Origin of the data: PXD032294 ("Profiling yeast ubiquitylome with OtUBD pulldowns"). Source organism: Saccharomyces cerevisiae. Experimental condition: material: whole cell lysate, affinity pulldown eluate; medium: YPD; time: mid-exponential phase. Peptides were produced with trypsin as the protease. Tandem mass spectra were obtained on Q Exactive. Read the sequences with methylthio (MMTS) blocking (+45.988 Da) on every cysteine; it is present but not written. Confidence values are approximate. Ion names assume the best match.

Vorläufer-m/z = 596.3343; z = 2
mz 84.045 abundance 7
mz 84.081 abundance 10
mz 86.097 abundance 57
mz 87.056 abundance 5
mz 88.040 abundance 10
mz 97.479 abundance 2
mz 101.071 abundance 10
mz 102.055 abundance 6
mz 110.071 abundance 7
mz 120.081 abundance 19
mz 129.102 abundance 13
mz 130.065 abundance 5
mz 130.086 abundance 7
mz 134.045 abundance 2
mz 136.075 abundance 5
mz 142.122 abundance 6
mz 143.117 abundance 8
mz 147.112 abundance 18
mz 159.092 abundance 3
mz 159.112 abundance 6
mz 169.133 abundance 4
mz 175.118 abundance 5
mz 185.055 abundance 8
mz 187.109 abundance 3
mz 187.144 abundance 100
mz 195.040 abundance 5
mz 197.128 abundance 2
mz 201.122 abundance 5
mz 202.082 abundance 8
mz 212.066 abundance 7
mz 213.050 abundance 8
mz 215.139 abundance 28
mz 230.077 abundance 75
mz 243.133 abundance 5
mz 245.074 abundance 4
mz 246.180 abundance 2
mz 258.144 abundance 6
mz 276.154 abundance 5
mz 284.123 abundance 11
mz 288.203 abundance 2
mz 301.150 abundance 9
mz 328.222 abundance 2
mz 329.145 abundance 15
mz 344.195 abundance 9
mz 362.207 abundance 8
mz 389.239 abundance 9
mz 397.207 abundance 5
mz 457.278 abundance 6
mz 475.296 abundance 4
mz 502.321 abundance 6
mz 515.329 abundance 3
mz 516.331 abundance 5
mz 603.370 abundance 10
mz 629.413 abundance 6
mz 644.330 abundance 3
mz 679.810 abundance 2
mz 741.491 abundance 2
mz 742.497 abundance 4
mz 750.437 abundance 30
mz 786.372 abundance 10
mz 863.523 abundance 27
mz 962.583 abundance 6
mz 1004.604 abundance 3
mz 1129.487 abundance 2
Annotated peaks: y1+ +K 147.112 | y2+ +E 276.154 | y3+ +L 389.239 | y4+ +L 502.321 | y5+ +T 603.370 | y6+ +F 750.437 | y7+ +L 863.523 | y8+ +V 962.583 | b2+ +DN 230.077 | b3+ +V 329.145 | y1-H2O+ 129.102 | y1-NH3+ 130.086 | y2-H2O+ 258.144 | b2-H2O+ 212.066 | b2-NH3+ 213.050 | a1+ 88.040 | a2+ 202.082 | a3+ 301.150 | internal TL-CO 187.144 | internal TL-H2O 197.128 | internal TL 215.139 | internal LE 243.133 | internal TLL 328.222 | internal LFT-H2O 344.195 | internal LFT 362.207 | immonium E-H2O 84.045 | immonium K-NH3 84.081 | immonium L/I 86.097 | immonium N 87.056 | immonium E 102.055 | immonium F 120.081
First choice: DNVLFTLLEK
Probability: 99%
Alternatives: none
Elemental formula: C55H90N12O17 | Theoretical neutral mass: 1190.6547 Da | Precursor error: -0.5 ppm | Explained intensity: 77% | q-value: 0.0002 | Source protein: Protein MSN5 (MSN5, P52918) | Location: 576-585 | Order taken from the database: D1-N2